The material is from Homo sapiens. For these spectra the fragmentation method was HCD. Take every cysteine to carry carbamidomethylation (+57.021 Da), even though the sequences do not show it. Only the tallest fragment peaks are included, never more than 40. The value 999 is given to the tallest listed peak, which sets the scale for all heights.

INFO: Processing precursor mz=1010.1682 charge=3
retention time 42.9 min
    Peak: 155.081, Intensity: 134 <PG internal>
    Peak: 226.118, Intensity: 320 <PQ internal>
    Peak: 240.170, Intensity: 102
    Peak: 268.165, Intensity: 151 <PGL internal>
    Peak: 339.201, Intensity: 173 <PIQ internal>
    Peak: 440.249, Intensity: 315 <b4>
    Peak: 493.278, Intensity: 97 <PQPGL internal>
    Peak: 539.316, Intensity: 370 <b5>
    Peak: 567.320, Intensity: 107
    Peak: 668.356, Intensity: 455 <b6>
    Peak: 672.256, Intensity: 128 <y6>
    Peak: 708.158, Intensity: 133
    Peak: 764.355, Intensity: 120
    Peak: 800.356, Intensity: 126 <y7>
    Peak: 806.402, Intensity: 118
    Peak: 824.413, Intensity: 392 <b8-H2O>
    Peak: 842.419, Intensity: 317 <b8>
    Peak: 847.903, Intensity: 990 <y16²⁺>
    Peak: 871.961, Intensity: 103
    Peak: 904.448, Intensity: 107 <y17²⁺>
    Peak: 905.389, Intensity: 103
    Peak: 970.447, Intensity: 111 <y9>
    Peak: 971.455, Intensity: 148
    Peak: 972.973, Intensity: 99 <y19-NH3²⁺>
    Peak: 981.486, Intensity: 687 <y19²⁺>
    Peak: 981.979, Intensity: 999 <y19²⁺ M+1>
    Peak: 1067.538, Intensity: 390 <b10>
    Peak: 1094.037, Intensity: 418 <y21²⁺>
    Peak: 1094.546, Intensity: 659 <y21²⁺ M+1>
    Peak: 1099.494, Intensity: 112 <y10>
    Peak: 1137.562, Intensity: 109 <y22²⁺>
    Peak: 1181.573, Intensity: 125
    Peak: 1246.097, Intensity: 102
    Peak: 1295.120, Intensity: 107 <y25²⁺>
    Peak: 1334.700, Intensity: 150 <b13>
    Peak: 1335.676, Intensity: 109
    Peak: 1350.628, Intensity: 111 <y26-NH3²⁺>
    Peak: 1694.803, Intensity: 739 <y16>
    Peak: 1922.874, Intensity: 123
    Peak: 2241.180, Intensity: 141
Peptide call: TPIQVESSPQPGLPAGEQLEGLKHAQDSD
Match confidence: 90%
Modifications: none
Chemical formula: C129H206N36O48
Calculated monoisotopic mass: 3027.4785 Da
Precursor mass error: +1.4 ppm
Matched intensity: 85%
Bonds covered: 12 of 28
Protein: Cell division cycle-associated protein 3 (CDCA3, Q99618)
Species: Homo sapiens
Residues whose order the peaks leave open: T1-Q4, P9-Q10, P11-G12, P14-L19, G21-L22, H24-D29